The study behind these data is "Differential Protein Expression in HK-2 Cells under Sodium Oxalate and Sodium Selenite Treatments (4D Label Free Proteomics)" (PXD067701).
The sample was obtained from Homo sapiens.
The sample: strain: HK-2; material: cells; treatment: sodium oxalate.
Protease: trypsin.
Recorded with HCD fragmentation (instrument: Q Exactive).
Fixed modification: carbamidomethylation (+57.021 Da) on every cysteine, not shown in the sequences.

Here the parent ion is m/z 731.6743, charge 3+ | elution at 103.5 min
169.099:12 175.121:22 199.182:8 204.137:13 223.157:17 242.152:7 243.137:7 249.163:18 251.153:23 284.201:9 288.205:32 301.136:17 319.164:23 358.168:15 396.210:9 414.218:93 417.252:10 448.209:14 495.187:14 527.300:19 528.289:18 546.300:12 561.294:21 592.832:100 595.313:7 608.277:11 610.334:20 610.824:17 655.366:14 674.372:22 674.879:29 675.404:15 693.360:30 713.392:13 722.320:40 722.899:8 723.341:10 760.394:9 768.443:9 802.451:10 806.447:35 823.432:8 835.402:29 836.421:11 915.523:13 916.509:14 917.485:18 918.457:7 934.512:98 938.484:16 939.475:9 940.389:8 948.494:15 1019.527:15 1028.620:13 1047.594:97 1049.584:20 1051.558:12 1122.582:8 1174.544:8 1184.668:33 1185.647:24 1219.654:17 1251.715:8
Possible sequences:
#1 YESDMVTGGYAALINLCCR [90%]
Modified residues: only the fixed ones
Monoisotopic mass: 2191.9700 Da
Intensity explained: 12%
Bond coverage: 8 of 18
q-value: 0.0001
Protein's organism: Homo sapiens
Order not fixed by the main ion series: Y1-G9, Y10-A11
What each peak is: y1 at 175.121 | y3 at 495.187 | y4 at 608.277 | y5 at 722.320 | y6 at 835.402 | y7 at 948.494 | y8 at 1019.527 | b9 at 940.389